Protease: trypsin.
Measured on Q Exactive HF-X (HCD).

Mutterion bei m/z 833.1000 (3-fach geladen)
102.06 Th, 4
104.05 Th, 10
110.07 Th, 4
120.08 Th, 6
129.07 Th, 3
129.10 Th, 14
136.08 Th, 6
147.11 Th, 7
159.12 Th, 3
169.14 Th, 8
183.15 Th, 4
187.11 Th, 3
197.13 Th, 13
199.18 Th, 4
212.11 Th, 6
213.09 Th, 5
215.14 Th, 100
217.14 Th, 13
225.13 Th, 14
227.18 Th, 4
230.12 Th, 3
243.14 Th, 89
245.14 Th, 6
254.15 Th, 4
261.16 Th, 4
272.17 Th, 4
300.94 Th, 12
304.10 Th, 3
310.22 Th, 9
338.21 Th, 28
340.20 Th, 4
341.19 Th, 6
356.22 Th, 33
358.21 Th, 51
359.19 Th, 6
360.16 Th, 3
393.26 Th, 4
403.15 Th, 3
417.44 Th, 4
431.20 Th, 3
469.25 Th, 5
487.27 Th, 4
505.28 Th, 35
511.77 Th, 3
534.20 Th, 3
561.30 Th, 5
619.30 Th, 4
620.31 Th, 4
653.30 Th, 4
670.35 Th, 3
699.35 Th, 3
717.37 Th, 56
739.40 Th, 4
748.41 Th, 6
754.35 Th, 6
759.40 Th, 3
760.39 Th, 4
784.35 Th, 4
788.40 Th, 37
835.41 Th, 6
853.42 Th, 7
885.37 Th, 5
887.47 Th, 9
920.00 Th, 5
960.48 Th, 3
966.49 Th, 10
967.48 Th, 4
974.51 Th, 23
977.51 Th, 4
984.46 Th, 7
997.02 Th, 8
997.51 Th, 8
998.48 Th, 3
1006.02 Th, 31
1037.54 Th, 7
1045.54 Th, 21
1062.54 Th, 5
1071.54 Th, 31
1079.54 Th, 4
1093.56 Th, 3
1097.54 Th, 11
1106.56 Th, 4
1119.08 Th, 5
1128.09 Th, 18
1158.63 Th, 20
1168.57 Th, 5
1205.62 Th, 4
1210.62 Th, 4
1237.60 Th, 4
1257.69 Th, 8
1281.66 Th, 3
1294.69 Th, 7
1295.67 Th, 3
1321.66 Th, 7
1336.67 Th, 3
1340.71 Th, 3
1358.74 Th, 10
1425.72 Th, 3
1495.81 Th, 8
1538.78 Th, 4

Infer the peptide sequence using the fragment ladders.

With a charge of 3+, the precursor at m/z 833.1000 amounts to 2496.278 Da as a neutral molecule.

y-ion series, C-terminus onward, starting at 19.018 (water plus a proton):
y1 147.11: +128.09 = K
y2 261.16: +114.05 = N
y3 358.21: +97.05 = P
y4 505.28: +147.07 = F
y5 620.31: +115.03 = D
y6 717.37: +97.06 = P
y7 788.40: +71.03 = A
y8 887.47: +99.07 = V
y9 974.51: +87.04 = S
y10 1045.54: +71.03 = A
y11 1158.63: +113.09 = L/I
y12 1257.69: +99.06 = V
y13 1358.74: +101.05 = T
y14 1495.81: +137.07 = H
Between the last y ion and the whole peptide (MH+): 1001.48 = an unresolved gap

Reading the b ions from the N-terminus, with a proton (1.007) as the start:
b2 243.14: +242.13 = possibly E + L/I, or K + N (order not shown)
b3 356.22: +113.08 = L/I
b4 487.27: +131.05 = M

Joining the ladders at b 487.27 and y 1495.81: 515.21 = an unresolved gap

Result: [242.13]LM[515.21]HTVLASVAPDFPNK, incomplete where a mass is shown. Leu and Ile weigh the same, so both are written L.

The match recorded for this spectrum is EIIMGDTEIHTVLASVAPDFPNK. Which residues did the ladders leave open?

Gap 242.13 -> EI (242.127)
Gap 515.21 -> GDTEI (515.223)
Its calculated mass is 2496.257 Da, and the precursor gives 2496.278.

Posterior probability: 99%
Ion assignments: 102.06 (a1), 104.05 (M immonium), 110.07 (H immonium), 120.08 (F immonium), 129.10 (y1-H2O), 147.11 (y1), 159.12 (SV-CO internal), 187.11 (SV internal), 199.18 (II-CO internal), 212.11 (PN internal), 213.09 (PD internal), 215.14 (a2), 217.14 (IM-CO internal), 225.13 (b2-H2O), 227.18 (II internal), 243.14 (b2), 245.14 (IM internal), 261.16 (y2), 304.10 (MGD internal), 338.21 (b3-H2O), 340.20 (y3-H2O), 341.19 (y3-NH3), 356.22 (b3), 358.21 (y3), 359.19 (y6^2), 360.16 (PDF internal), 403.15 (GDTE internal), 431.20 (APDF internal), 469.25 (b4-H2O), 487.27 (b4), 505.28 (y4), 620.31 (y5), 670.35 (b12^2), 699.35 (y6-H2O), 717.37 (y6), 739.40 (y14-H2O^2), 748.41 (y14^2), 788.40 (y7), 887.47 (y8), 920.00 (y17^2), 974.51 (y9), 977.51 (y18^2), 997.02 (y19-H2O^2), 997.51 (y19-NH3^2), 1006.02 (y19^2), 1045.54 (y10), 1062.54 (y20-H2O^2), 1071.54 (y20^2), 1119.08 (b21^2), 1128.09 (y21^2), 1158.63 (y11), 1257.69 (y12), 1321.66 (b12-H2O), 1358.74 (y13), 1495.81 (y14)